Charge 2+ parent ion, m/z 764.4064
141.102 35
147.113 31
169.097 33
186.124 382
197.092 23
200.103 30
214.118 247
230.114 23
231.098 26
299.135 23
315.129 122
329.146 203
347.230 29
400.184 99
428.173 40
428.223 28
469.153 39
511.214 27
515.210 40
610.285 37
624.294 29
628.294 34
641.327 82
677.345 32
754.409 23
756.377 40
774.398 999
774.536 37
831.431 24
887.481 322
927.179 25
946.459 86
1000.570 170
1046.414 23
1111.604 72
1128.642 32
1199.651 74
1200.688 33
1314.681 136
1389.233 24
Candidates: {"NVDAQLLPSNESLK": "99%"}
Calculated mass: 1526.7940 Da
Bonds covered: 9 of 13
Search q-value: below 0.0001
Protein: 2,3-bisphosphoglycerate-dependent phosphoglycerate mutase (gpmA, Q6MJP3)
Position in protein: 140-153
Measured neutral mass: 1526.798 Da
Stretches of unproven order: N1-V2, S9-E11, S12-L13
Fragment assignments: y1 (147.113) | a2 (186.124) | b2-NH3 (197.092) | int(AQ) (200.103) | b2 (214.118) | int(PSN) (299.135) | int(DAQ) (315.129) | b3 (329.146) | y3 (347.230) | b4 (400.184) | b5-NH3 (511.214) | int(PSNES) (515.210) | b6-NH3 (624.294) | int(PSNESL) (628.294) | b6 (641.327) | y6 (677.345) | b7 (754.409) | y7-H2O (756.377) | y7 (774.398) | y8 (887.481) | y9 (1000.570) | y10-NH3 (1111.604) | y10 (1128.642) | y11 (1199.651) | y12 (1314.681)

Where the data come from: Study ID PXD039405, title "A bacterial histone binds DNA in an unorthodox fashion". Proteolysis was carried out with trypsin. Fragmentation used: HCD.